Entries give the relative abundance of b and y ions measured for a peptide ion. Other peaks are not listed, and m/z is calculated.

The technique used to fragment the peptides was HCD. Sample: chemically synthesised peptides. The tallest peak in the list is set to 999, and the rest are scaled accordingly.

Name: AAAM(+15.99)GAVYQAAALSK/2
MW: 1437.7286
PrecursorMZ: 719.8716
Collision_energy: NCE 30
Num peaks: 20
143.0815 257 b2
147.1128 231 y1
214.1186 632 b3
234.1448 401 y2
347.2289 252 y3
361.1540 277 b4
418.1755 185 b5
418.2660 302 y4
489.3031 205 y5
560.3402 273 y6
588.2810 136 b7
613.3159 132 y12²⁺
648.8345 71 y13²⁺
851.4622 999 y8
879.4029 98 b9
950.5306 647 y9
1021.5677 188 y10
1078.5891 796 y11
1092.5143 54 b12
1225.6245 118 y12

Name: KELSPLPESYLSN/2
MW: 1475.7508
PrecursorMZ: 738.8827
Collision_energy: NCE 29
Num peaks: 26
133.0608 473 y1
220.0928 999 y2
258.1448 40 b2
333.1768 168 y3
371.2289 141 b3
447.7502 19 b8²⁺
458.2609 222 b4
491.2662 87 b9²⁺
496.2402 40 y4
555.3137 47 b5
572.7979 87 b10²⁺
583.2722 21 y5
629.3399 84 b11²⁺
668.3978 855 b6
672.8559 116 b12²⁺
712.3148 15 y6
765.4505 23 b7
809.3676 523 y7
894.4931 148 b8
922.4517 24 y8
981.5251 216 b9
1019.5044 85 y9
1106.5364 40 y10
1144.5885 490 b10
1257.6725 441 b11
1344.7046 65 b12

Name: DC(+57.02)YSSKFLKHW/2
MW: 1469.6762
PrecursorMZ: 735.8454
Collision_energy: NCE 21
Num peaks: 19
205.0972 100 y1
276.0649 215 b2
342.1561 932 y2
439.1282 75 b3
470.2510 110 y3
526.1602 55 b4
583.3351 78 y4
598.3166 224 y9²⁺
633.8004 999 b10²⁺
678.3319 817 y10²⁺
730.4035 147 y5
741.2872 43 b6
858.4985 50 y6
888.3557 87 b7
945.5305 75 y7
1001.4397 200 b8
1032.5625 157 y8
1129.5347 492 b9
1195.6259 84 y9

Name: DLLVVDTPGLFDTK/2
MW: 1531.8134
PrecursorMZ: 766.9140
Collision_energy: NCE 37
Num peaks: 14
147.1128 83 y1
229.1183 999 b2
248.1605 106 y2
342.2024 592 b3
363.1874 98 y3
441.2708 75 b4
510.2558 219 y4
623.3399 74 y5
680.3614 46 y6
777.4141 476 y7
878.4618 184 y8
993.4888 158 y9
1092.5571 193 y10
1191.6256 88 y11

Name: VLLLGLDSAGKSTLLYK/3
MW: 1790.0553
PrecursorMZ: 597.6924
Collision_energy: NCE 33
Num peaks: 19
147.1128 238 y1
213.1598 995 b2
310.1761 320 y2
326.2438 232 b3
423.2602 84 y3
534.3084 110 y10²⁺
591.8219 170 y11²⁺
648.3639 149 y12²⁺
676.8746 999 y13²⁺
724.4240 174 y6
733.4167 710 y14²⁺
789.9587 644 y15²⁺
846.5007 106 y16²⁺
852.5189 39 y7
909.5404 239 y8
980.5775 76 y9
1067.6095 119 y10
1182.6365 155 y11
1352.7421 110 y13

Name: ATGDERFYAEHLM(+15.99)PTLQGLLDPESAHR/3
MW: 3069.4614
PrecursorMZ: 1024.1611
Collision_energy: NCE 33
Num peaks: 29
175.1190 91 y1
470.2470 72 y4
599.2896 19 y5
630.2842 37 b6
639.2809 375 b11²⁺
695.8229 181 b12²⁺
696.3423 999 y6
767.4046 68 y14²⁺
769.3406 280 b13²⁺
811.3693 70 y7
868.3909 42 b15²⁺
924.4534 109 y8
924.9329 27 b16²⁺
988.9622 24 b17²⁺
1011.4531 43 b9
1017.4729 31 b18²⁺
1037.5375 30 y9
1094.5588 207 y10
1130.5570 26 b20²⁺
1140.4956 257 b10
1188.0704 32 b21²⁺
1222.6174 127 y11
1277.5546 79 b11
1335.7015 60 y12
1363.6714 26 y23²⁺
1390.6385 84 b12
1436.7493 32 y13
1533.8020 178 y14
1537.6740 49 b13

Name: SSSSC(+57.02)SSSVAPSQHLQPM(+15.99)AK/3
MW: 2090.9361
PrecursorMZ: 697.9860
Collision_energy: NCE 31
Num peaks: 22
147.1128 95 y1
175.0713 420 b2
218.1499 77 y2
262.1034 86 b3
349.1354 53 b4
462.2381 710 y4
509.1660 87 b5
528.2687 40 y9²⁺
576.7952 999 y10²⁺
590.2966 145 y5
612.3137 830 y11²⁺
661.8479 210 y12²⁺
703.3807 173 y6
705.3639 365 y13²⁺
748.8799 582 y14²⁺
792.3959 826 y15²⁺
840.4396 232 y7
872.4113 364 y16²⁺
915.9273 196 y17²⁺
959.4433 138 y18²⁺
1152.5830 562 y10
1223.6201 210 y11

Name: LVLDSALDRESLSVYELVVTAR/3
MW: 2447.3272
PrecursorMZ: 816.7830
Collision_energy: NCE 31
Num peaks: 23
175.1190 338 y1
213.1598 792 b2
246.1561 97 y2
326.2438 163 b3
347.2037 146 y3
441.2708 88 b4
446.2722 507 y4
545.3406 538 y5
600.3170 121 b11²⁺
658.4246 500 y6
787.4672 566 y7
811.4490 135 y14²⁺
925.5045 165 y16²⁺
950.5306 945 y8
1004.5391 430 y18²⁺
1049.5990 252 y9
1062.0526 607 y19²⁺
1118.5946 999 y20²⁺
1136.6310 186 y10
1137.6150 244 b21²⁺
1312.7107 127 b12
1399.7427 160 b13
1498.8112 128 b14